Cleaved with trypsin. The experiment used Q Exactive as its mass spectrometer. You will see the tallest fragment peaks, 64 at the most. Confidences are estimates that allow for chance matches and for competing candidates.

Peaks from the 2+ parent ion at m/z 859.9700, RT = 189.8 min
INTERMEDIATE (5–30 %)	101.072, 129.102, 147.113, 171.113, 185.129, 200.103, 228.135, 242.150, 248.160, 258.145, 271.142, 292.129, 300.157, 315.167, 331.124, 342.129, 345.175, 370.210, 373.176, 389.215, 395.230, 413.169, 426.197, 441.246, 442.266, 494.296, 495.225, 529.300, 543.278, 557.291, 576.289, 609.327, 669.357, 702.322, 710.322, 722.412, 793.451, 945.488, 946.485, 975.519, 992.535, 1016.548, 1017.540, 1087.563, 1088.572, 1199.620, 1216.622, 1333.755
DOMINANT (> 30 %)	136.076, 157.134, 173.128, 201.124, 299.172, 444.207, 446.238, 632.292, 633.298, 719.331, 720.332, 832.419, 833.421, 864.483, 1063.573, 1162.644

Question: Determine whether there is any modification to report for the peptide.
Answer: None to report.

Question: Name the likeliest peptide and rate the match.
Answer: ALDSGIVAQAALDVFTK
Chance of being right: 99%

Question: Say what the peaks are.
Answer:
- immonium Q, 101.072
- y1-H2O, 129.102
- y1, 147.113
- a2, 157.134
- b2, 185.129
- y2, 248.160
- internal SGI, 258.145
- internal AQA, 271.142
- internal VAQ, 299.172
- b3, 300.157
- internal VAQA, 370.210
- y3, 395.230
- b5-H2O, 426.197
- b5, 444.207
- y4, 494.296
- a6, 529.300
- b6, 557.291
- y5, 609.327
- y6, 722.412
- y7, 793.451
- y8, 864.483
- y9-NH3, 975.519
- y9, 992.535
- y10, 1063.573
- y11, 1162.644